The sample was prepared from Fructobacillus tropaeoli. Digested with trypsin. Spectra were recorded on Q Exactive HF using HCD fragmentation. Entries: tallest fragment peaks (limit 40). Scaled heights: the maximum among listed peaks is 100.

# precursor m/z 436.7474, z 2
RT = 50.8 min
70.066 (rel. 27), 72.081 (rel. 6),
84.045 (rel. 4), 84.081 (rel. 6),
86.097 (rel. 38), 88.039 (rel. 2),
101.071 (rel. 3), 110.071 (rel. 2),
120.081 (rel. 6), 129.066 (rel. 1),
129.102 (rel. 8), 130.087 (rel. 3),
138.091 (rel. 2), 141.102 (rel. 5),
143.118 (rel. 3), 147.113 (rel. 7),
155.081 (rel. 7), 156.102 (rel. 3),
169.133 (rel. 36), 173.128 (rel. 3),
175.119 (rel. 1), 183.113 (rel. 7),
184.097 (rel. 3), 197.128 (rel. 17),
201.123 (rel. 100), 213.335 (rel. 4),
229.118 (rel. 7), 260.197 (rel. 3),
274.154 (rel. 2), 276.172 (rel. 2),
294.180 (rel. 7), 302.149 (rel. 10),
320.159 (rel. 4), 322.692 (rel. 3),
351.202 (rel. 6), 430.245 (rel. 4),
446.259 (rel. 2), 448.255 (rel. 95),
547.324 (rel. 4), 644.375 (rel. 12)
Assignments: {"70.066": "Imm-P", "72.081": "Imm-V", "84.081": "Imm-K-NH3", "86.097": "Imm-L/I", "88.039": "a1", "120.081": "Imm-F", "129.102": "y1-H2O", "130.087": "y1-NH3", "147.113": "y1", "155.081": "PG internal", "169.133": "PV-CO internal", "197.128": "PV internal", "201.123": "a2", "229.118": "b2", "276.172": "y2-H2O", "294.180": "y2", "302.149": "PGF internal", "322.692": "y6++", "351.202": "y3", "430.245": "y4-H2O", "448.255": "y4", "547.324": "y5", "644.375": "y6"}
Shortlist:
1) DLPVPGFK 99%
Mods: none | Formula: C42H65N9O11 | Precursor mass error: -0.1 ppm | Intensity explained: 89% | Bonds covered: 6 of 7 | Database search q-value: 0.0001